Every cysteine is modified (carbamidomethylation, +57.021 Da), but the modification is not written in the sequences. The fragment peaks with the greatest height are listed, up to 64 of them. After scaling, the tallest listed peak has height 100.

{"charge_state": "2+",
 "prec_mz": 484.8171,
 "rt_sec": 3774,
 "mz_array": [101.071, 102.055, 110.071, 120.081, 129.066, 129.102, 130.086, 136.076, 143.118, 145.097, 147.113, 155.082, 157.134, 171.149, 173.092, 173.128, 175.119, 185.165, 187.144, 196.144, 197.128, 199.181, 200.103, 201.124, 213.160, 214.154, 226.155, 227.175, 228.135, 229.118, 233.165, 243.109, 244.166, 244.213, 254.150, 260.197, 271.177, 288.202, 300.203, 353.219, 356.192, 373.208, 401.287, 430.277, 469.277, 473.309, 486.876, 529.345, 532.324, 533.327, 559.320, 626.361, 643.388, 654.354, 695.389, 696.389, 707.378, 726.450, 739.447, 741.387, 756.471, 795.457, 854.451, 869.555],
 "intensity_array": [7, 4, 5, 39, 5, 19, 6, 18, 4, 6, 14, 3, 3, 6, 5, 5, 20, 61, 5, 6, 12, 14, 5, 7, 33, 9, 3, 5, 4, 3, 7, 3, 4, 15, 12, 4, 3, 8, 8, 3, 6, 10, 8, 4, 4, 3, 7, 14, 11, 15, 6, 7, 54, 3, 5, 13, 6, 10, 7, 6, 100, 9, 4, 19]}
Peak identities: {"101.071": "immonium Q", "175.119": "y1", "185.165": "a2", "199.181": "int LL-CO", "213.160": "b2", "227.175": "int LL", "228.135": "int LN", "243.109": "int NQ", "271.177": "y2-NH3", "288.202": "y2", "356.192": "int LNQ", "401.287": "y3", "469.277": "int LLNQ", "529.345": "y4", "626.361": "y5-NH3", "643.388": "y5", "739.447": "y6-NH3", "756.471": "y6", "869.555": "y7"}
Plausible peptides:
1. VLLNQIIR, 99%
Chemical formula: C44H81N13O11
Monoisotopic mass: 967.6179 Da
Intensity explained: 51%
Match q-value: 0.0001
Protein: Zinc finger domain containing protein (EHI_073180, C4MBH5)
Measured neutral mass: 967.620 Da

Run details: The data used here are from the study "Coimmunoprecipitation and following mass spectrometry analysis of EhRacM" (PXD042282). Sample: Entamoeba histolytica HM-1:IMSS. Experimental condition: strain: HM-1:IMSS; material: trophozoites; genotype: HA-EhRacM overexpression; treatment: DSP crosslinking; medium: BIS medium; extract: anti-HA co-immunoprecipitation eluate. The digesting enzyme was trypsin. Which instrument? Orbitrap Fusion Lumos.